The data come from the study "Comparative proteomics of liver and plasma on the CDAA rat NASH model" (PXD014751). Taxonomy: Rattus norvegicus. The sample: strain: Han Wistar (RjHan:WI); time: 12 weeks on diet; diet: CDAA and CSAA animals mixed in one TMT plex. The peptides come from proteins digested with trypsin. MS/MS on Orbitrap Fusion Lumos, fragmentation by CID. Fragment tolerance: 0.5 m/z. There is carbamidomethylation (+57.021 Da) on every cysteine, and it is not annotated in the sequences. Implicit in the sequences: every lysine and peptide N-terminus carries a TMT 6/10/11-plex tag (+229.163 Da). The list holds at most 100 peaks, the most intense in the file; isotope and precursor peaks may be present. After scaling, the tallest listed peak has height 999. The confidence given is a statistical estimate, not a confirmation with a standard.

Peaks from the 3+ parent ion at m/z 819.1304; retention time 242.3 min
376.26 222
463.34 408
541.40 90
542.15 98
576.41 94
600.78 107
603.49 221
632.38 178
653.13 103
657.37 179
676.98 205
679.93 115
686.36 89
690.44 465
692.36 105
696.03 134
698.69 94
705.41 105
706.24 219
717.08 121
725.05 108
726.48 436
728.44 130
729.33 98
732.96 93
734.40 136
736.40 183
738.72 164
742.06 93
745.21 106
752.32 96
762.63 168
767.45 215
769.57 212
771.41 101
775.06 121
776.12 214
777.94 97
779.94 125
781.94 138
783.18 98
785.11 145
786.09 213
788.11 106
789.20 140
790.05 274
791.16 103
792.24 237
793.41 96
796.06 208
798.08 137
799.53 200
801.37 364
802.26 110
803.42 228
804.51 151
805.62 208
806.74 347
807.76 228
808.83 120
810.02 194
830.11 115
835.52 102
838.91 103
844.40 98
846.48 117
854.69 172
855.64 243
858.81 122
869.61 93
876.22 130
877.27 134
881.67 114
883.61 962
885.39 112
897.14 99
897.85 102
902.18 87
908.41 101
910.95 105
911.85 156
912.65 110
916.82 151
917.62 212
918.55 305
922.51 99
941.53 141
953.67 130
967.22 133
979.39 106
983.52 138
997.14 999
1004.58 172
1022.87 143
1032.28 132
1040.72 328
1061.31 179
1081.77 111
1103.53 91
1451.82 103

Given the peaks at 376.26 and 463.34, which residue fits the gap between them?
The difference is 87.08, which corresponds to serine (S), residue mass 87.03.

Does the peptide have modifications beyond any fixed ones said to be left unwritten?
No.

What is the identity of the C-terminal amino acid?
Lysine [K].

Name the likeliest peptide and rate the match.
SDFLLIYGDVVSNINISK (almost certain)

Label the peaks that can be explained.
376.26 y1, 463.34 y2, 576.41 y3, 690.44 y4, 917.62 y6, 1004.58 y7, 769.57 y12++, 692.36 b4, 918.55 b6, 676.98 b10++, 1451.82 b11, 726.48 b11++, 883.61 b14++, 997.14 b16++, 1040.72 b17++

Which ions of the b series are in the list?
b4, b6, b10, b11, b14, b16 and b17.

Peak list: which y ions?
y1, y2, y3, y4, y6, y7 and y12.